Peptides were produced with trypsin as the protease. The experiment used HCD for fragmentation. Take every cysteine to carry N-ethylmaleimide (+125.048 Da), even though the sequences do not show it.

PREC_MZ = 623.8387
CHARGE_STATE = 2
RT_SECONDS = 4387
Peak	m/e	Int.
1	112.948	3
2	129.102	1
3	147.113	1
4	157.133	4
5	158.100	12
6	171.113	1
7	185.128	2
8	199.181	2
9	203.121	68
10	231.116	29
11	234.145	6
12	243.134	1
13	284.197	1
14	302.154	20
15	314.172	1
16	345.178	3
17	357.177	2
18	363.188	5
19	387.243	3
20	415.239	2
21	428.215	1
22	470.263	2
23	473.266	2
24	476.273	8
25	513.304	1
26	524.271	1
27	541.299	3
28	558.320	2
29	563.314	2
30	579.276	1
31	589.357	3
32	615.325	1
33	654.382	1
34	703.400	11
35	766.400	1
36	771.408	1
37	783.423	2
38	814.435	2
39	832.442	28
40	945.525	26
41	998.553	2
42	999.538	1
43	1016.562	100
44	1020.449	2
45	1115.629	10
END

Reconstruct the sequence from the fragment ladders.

Precursor record: m/z 623.8387 | charge 2+ | neutral mass 1245.663 Da.

From a start of water plus a proton (19.018), the y ions read from the C-terminal end:
y1 147.113: +128.095 = K
y2 234.145: +87.032 = S
y3 363.188: +129.043 = E
y4 476.273: +113.085 = L/I
y5 589.357: +113.084 = L/I
y6 703.400: +114.043 = N
y7 832.442: +129.042 = E
y8 945.525: +113.083 = L/I
y9 1016.562: +71.037 = A
y10 1115.629: +99.067 = V
Going from the last y ion to the whole peptide (MH+): 131.04 = M

Start at 1.007 (a proton) and follow the b series from the N-terminus:
b2 231.116: +230.109 = a gap, perhaps E + T, or M + V
b3 302.154: +71.038 = A
b4 415.239: +113.085 = L/I
b? 771.408: +356.169 = a gap, perhaps C(+125.05) + K

The peptide MVALENILESK is the match, with a theoretical mass of 1245.664 Da. Caveat: nothing in these steps tells L from I.

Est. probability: 99%
Fragment matches: y9 = 1016.562 | a2 = 203.121 | b2 = 231.116 | y7 = 832.442 | y8 = 945.525 | b3 = 302.154 | y6 = 703.400 | y10 = 1115.629 | y4 = 476.273 | y2 = 234.145 | y3 = 363.188 | AL-CO internal = 157.133 | y3-H2O = 345.178 | y5 = 589.357 | a4 = 387.243 | y9-H2O = 998.553 | AL internal = 185.128 | y7-H2O = 814.435 | b4 = 415.239 | LENI internal = 470.263 | y10²⁺ = 558.320 | y8²⁺ = 473.266 | LEN internal = 357.177 | ALE internal = 314.172 | y1 = 147.113 | ALEN internal = 428.215 | y1-H2O = 129.102 | LE internal = 243.134 | y9-NH3 = 999.538 | b7 = 771.408 | VA internal = 171.113 | VAL internal = 284.197 | precursor-NH3²⁺ = 615.325